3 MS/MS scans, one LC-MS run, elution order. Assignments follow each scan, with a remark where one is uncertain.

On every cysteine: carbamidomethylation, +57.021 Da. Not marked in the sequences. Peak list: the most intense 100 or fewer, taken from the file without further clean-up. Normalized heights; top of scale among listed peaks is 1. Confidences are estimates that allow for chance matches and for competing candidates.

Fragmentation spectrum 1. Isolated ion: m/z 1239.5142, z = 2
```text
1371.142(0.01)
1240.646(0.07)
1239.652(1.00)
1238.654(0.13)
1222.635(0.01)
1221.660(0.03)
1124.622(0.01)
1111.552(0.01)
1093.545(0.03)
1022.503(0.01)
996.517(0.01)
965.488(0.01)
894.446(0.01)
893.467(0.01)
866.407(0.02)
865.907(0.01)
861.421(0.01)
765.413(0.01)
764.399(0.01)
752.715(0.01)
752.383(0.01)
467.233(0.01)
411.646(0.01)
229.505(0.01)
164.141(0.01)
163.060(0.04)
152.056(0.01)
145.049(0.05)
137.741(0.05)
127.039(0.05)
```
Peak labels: 861.42 y7
Putative peptide: M(ox)CFGLFDYDFM(ox)SANSENNKR, probability 60%

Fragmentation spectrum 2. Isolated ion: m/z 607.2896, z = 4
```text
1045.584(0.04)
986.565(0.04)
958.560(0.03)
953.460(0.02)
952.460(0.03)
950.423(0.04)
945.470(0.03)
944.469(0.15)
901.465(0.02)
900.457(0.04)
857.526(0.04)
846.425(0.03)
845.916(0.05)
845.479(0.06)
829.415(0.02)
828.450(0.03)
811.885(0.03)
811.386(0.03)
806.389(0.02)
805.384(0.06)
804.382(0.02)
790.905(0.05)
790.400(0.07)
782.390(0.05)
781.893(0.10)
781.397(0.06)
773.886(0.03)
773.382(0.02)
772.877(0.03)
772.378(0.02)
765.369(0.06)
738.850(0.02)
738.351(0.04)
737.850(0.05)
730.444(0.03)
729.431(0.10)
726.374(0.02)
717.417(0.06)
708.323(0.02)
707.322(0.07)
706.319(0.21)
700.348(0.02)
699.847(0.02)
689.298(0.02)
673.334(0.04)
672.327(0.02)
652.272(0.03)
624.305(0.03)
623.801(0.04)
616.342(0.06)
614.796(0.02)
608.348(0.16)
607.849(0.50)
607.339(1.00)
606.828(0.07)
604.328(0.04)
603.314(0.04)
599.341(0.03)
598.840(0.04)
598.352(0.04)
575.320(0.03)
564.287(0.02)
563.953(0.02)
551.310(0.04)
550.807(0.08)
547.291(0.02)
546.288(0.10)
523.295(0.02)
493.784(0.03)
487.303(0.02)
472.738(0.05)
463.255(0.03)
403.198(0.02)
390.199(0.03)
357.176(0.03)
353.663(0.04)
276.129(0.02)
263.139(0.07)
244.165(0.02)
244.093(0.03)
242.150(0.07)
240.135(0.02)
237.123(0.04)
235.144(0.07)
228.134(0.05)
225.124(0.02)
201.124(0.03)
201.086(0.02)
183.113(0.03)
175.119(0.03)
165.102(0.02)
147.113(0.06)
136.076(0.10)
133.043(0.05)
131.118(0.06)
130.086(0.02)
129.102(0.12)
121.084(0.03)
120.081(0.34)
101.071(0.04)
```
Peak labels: none made
Putative peptide: no peptide assigned

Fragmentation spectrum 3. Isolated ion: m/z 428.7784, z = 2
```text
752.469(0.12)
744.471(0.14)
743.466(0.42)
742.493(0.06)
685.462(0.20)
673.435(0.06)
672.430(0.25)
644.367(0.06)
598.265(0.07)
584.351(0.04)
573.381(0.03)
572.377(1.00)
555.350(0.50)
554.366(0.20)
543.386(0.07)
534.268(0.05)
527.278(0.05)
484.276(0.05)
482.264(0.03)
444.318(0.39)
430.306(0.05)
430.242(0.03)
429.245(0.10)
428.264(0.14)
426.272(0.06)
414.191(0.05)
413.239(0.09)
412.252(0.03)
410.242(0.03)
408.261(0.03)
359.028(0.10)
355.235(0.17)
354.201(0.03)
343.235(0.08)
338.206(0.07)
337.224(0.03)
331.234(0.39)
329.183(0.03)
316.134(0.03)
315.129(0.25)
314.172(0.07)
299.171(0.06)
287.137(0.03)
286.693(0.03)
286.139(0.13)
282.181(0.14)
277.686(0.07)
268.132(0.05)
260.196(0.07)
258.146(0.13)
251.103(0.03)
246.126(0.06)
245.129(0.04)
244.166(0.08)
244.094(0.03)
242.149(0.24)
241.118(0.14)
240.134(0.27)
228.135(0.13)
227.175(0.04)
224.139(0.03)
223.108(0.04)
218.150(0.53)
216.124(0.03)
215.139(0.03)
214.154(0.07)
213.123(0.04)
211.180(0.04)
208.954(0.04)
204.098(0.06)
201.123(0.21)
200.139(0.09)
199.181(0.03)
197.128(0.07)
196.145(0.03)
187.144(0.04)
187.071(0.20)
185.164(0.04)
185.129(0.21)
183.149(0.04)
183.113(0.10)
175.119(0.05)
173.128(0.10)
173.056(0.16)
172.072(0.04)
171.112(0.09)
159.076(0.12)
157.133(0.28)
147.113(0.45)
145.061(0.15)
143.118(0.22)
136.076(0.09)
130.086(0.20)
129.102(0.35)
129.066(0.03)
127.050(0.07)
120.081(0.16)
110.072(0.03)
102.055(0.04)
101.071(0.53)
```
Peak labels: 147.11 y1 +K, 260.20 y2 +I, 331.23 y3 +A, 543.39 y5 +LV, 672.43 y6 +E, 743.47 y7 +A, 185.13 b2 +IA, 314.17 b3 +E, 129.10 y1-H2O, 130.09 y1-NH3, 157.13 a2, 102.06 Imm-E, 673.44 y6 13C, 744.47 y7 13C
Putative peptide: IAELVAIK, probability 70% / IAEVLAIK, probability 15%
Looks chimeric with: DGIQLIAK, 2+, precursor 429.26. Ions: 173.06 b2, 218.15 y2, 286.14 b3, 444.32 y4, 527.28 b5, 572.38 y5, 685.46 y6

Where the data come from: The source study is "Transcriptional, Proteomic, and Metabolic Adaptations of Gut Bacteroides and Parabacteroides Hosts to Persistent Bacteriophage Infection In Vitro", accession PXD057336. The protease here was trypsin. Data were collected with HCD fragmentation on Orbitrap Exploris 480.